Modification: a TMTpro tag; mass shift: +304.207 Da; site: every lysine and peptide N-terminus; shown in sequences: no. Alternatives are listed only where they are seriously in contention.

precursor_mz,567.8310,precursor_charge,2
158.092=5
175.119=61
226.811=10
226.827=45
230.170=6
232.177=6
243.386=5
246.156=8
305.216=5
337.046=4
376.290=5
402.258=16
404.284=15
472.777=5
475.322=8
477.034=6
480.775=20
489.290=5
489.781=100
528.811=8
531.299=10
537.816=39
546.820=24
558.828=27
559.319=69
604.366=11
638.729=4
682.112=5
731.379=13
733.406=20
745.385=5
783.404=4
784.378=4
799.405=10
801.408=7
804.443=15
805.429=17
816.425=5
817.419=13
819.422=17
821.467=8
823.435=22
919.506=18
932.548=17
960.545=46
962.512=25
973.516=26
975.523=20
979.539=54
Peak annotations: y1 at 175.119, y3 at 402.258, y4 at 531.299, y6 at 731.379, b1 at 404.284, b2 at 475.322, b3 at 604.366, b4 at 733.406, b5 at 804.443, b6 at 960.545, b6^2 at 480.775, y1-NH3 at 158.092, a1 at 376.290, a6 at 932.548, parent-H2O^2 at 558.828, parent-NH3^2 at 559.319, tag ion at 305.216
Possible identities:
1) VAEEARR, 99%
Elemental formula: C41[13C]7H84N14[15N]2O15
Monoisotopic mass: 1133.6478 Da
Explained intensity: 41%
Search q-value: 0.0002
Measured neutral mass: 1133.647 Da

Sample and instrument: Proteins were subjected to digestion with trypsin. Data acquired on Orbitrap Fusion Lumos.